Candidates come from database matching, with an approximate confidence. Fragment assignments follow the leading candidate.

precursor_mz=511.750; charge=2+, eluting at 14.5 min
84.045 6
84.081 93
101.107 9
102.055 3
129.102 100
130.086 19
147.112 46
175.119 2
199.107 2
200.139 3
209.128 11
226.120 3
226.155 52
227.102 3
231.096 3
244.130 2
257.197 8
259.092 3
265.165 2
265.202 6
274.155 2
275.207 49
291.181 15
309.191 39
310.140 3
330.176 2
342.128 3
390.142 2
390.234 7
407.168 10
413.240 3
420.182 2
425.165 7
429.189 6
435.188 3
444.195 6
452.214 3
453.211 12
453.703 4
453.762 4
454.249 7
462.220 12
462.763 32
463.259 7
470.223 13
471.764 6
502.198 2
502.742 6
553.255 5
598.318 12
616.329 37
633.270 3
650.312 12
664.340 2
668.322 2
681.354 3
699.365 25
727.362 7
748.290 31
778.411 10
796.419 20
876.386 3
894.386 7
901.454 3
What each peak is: 84.045 [immonium E-H2O]; 84.081 [immonium K-NH3]; 101.107 [a1]; 102.055 [immonium E]; 129.102 [y1-H2O]; 130.086 [y1-NH3]; 147.112 [y1]; 199.107 [internal PE-CO]; 209.128 [b2-NH3]; 226.155 [b2]; 227.102 [internal PE]; 244.130 [internal DK]; 257.197 [y2-H2O]; 275.207 [y2]; 309.191 [b3-H3PO4]; 342.128 [internal PED]; 390.142 [b3-NH3]; 390.234 [y3]; 407.168 [b3]; 462.763 [parent-H3PO4^2]; 470.223 [internal PEDK]; 502.742 [parent-H2O^2]; 598.318 [y5-H2O]; 616.329 [y5]; 650.312 [b6-H3PO4]; 699.365 [y6-H3PO4]; 748.290 [b6]; 778.411 [b7-H3PO4]; 796.419 [y7-H3PO4]; 876.386 [b7]; 894.386 [y7]
Likeliest peptide: KPT(+79.97)PEDKK
Match probability: 0.99
Modified residues: phosphorylation on T3 | Monoisotopic mass: 1021.4845 Da | Matched intensity: 82% | Measured neutral mass: 1021.485 Da | Residues the ladder does not order: P4-E5

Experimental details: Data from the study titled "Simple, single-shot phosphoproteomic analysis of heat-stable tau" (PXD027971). The study covers Macaca mulatta and Rattus norvegicus. Sample conditions: material: dorsolateral prefrontal cortex; time: 7 years of age; age group: young; extract: heat-stable fraction, TiO2 phosphopeptide enrichment. Cleavage enzyme: trypsin. Note that the instrument was Q Exactive.